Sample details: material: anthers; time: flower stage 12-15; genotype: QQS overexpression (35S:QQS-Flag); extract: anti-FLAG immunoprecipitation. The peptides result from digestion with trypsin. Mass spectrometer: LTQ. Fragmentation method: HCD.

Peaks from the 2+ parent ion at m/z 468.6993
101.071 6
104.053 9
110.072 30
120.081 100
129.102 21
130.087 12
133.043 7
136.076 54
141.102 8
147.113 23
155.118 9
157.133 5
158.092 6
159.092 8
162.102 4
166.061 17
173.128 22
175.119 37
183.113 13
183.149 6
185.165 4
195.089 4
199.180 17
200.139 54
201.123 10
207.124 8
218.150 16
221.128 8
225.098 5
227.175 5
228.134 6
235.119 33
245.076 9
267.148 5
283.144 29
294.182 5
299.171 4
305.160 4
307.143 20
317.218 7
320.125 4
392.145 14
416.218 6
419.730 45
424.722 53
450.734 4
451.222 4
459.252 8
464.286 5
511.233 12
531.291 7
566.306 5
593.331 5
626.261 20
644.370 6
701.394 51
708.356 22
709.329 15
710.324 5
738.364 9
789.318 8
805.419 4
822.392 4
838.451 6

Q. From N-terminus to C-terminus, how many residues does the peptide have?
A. Residues: 7.

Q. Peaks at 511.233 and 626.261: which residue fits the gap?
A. Spacing 115.028 -> aspartate (D), residue mass 115.027.

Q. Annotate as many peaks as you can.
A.
147.113,y1
307.143,y2
511.233,y4
626.261,y5
789.318,y6
129.102,y1-H2O
130.087,y1-NH3
283.144,a2
320.125,int. DGF
120.081,immonium F
133.043,immonium C(cam)
136.076,immonium Y

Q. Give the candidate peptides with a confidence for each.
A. FYDGFC(cam)K [high, 98%]

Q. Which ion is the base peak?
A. The signal at m/z 120.081 corresponds to immonium F, namely the immonium ion of phenylalanine.

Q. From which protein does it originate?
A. Probable alpha,alpha-trehalose-phosphate synthase [UDP-forming] 7 (TPS7, Q9LMI0), residues 143 to 149.

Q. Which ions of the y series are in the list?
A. y1, y2, y4, y5 and y6.

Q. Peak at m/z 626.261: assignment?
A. m/z 626.261 corresponds to y5, i.e. the last 5 residues (DGFCK), charge 1+.